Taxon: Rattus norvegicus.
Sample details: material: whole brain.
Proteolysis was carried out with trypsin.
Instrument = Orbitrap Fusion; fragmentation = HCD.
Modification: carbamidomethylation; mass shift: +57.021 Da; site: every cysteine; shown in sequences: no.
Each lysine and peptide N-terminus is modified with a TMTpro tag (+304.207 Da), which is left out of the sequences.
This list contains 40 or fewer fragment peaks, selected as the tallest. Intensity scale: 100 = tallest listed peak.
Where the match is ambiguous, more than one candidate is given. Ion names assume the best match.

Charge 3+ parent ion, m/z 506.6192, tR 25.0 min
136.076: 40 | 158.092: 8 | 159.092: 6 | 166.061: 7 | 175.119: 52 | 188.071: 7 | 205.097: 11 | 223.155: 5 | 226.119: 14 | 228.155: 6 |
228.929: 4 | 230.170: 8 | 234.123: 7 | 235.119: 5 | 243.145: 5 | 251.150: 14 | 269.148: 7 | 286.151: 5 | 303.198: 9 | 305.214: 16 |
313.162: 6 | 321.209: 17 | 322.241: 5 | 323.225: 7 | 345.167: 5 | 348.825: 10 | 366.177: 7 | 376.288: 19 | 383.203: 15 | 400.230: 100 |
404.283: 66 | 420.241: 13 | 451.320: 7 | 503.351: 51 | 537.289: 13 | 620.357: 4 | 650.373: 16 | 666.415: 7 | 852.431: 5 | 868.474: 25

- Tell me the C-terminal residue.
  Arginine, symbol R.

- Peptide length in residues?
  10 residues.

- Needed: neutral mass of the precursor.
  A neutral mass of 1516.836 Da follows from (m/z − 1.00728) × 3.

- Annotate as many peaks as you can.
  136.076 is immonium Y | 158.092 is y1-NH3 | 175.119 is y1 | 223.155 is internal LH-CO | 226.119 is internal PQ | 235.119 is internal HP | 251.150 is internal LH | 269.148 is y4++ | 286.151 is y2-NH3 | 305.214 is intact tag | 366.177 is internal DLH | 376.288 is a1 | 383.203 is y6++ | 400.230 is y3 | 404.283 is b1 | 503.351 is b2 | 537.289 is y4 | 650.373 is y5 | 666.415 is b3 | 852.431 is y7 | 868.474 is b5

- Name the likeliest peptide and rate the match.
  1. VVYSDLHPQR, probability 99%

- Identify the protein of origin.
  Hyccin PI4KA lipid kinase complex subunit 2 (Hycc2, A0ABK0LQQ4), residues 160 to 169 (not unique: other genes encoding it, 1).

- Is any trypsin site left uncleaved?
  No, none.